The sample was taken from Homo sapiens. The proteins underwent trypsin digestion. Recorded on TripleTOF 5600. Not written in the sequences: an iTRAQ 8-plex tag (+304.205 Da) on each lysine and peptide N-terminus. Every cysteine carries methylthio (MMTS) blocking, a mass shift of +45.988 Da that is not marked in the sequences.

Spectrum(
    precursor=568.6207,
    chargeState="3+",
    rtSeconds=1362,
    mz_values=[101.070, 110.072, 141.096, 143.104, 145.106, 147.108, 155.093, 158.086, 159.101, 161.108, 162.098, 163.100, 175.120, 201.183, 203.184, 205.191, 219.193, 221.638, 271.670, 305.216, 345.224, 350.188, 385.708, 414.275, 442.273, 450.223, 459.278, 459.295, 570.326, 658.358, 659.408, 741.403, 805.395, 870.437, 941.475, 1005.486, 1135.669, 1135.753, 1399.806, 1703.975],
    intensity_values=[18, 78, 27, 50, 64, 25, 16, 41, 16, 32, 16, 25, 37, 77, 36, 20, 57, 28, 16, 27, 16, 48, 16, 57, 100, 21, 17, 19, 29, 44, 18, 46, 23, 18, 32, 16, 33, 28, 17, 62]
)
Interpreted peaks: y1 +R = 175.120 | y3 +AV = 345.224 | y6 +AQN = 658.358 | y7 +M[+15.9949] = 805.395 | y9 +AE = 1005.486 | b1 +H = 442.273 | b1²⁺ = 221.638 | b2 +Q = 570.326 | b3²⁺ +E = 350.188 | b4²⁺ +A = 385.708 | b5²⁺ +E = 450.223 | y8-CH4SO = 870.437 | y9-CH4SO = 941.475 | a1 = 414.275 | Imm-Q = 101.070 | Imm-H = 110.072
Rank 1: HQEAEM[+15.9949]AQNAVR, probability 99%
Molecular formula: C62[13C]7H114N23[15N]O24S; Matched intensity: 43%; Bond coverage: 8 of 11; From protein: Catenin beta-1 (CTNNB1, P35222); Taxon: Homo sapiens